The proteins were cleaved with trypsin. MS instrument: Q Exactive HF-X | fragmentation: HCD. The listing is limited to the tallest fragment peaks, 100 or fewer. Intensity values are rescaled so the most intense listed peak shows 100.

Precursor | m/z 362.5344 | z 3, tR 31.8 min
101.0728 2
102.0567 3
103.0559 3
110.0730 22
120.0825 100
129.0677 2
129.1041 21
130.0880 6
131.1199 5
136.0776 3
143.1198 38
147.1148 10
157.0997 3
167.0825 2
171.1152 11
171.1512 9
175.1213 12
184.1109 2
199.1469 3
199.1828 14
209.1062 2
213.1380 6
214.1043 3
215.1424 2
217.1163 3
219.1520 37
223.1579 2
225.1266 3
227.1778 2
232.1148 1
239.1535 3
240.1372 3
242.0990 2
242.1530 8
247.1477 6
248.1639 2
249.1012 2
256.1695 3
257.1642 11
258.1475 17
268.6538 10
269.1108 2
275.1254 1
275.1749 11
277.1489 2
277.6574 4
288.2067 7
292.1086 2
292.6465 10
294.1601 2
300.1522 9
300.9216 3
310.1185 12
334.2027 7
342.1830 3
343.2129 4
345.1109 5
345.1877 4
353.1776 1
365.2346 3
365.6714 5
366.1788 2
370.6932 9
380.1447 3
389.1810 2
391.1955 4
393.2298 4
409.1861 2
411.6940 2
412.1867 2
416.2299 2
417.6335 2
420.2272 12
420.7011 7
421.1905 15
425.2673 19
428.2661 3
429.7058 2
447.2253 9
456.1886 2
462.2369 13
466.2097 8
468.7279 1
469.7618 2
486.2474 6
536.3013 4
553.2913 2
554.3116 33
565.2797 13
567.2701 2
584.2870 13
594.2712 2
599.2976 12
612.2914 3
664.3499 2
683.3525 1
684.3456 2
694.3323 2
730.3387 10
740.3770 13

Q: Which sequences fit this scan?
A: FVVGVHGDQK 99%

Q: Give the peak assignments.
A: 120.0825 F immonium; 219.1520 a2; 110.0730 H immonium; 129.1041 y1-H2O; 258.1475 y2-NH3; 584.2870 y5; 740.3770 y7; 420.2272 y8^2+; 310.1185 internal HGD; 275.1749 y2; 257.1642 y2-H2O; 292.6465 y5^2+; 147.1148 y1; 447.2253 y4; 370.6932 y7^2+; 247.1477 b2; 130.0880 y1-NH3; 393.2298 internal VGVH; 342.1830 y6^2+; 256.1695 internal VVG; 294.1601 internal GVH; 101.0728 Q immonium; 469.7618 y9^2+; 409.1861 internal VHGD; 683.3525 y6